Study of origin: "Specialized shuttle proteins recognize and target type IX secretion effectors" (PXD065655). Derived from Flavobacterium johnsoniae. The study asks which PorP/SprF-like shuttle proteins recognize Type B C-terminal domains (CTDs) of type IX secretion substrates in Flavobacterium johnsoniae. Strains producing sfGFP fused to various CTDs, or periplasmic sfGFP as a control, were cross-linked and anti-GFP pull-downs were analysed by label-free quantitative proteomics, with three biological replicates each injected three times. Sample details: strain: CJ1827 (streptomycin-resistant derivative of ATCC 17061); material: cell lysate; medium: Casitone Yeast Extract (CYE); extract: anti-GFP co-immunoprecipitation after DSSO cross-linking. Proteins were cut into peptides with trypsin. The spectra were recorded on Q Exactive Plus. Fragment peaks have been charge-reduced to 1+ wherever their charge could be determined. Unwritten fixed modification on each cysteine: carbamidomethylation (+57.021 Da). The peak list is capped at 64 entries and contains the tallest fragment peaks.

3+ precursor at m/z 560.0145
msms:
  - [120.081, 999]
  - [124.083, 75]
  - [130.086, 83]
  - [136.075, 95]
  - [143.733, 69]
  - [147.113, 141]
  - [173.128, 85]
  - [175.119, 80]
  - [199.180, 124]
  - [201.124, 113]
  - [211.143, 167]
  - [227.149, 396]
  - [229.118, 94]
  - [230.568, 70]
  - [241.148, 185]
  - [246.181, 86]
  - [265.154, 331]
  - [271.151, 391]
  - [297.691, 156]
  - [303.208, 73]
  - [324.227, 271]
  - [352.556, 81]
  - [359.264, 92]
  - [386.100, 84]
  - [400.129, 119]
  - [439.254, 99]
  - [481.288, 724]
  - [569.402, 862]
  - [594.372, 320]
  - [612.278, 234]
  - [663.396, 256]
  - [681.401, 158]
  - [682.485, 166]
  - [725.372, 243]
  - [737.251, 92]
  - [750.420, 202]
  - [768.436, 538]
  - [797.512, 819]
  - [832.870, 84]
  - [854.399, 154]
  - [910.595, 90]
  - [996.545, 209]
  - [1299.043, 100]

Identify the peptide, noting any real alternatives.
1) RNPLLSSIDLPLLVK [99%]

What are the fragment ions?
130.09 = y(1)-NH3; 147.11 = y(1); 173.13 = int LS-CO; 201.12 = int LS; 211.14 = int PL; 229.12 = int ID; 241.15 = b(4)++; 246.18 = y(2); 271.15 = b(2); 297.69 = b(5)++; 324.23 = int PLL; 359.26 = y(3); 439.25 = int IDLP; 481.29 = b(4); 569.40 = y(5); 594.37 = b(5); 663.40 = b(6)-H2O; 681.40 = b(6); 682.49 = y(6); 750.42 = b(7)-H2O; 768.44 = b(7); 797.51 = y(7); 910.60 = y(8); 996.55 = b(9)

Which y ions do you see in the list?
y1, y2, y3, y5, y6, y7 and y8.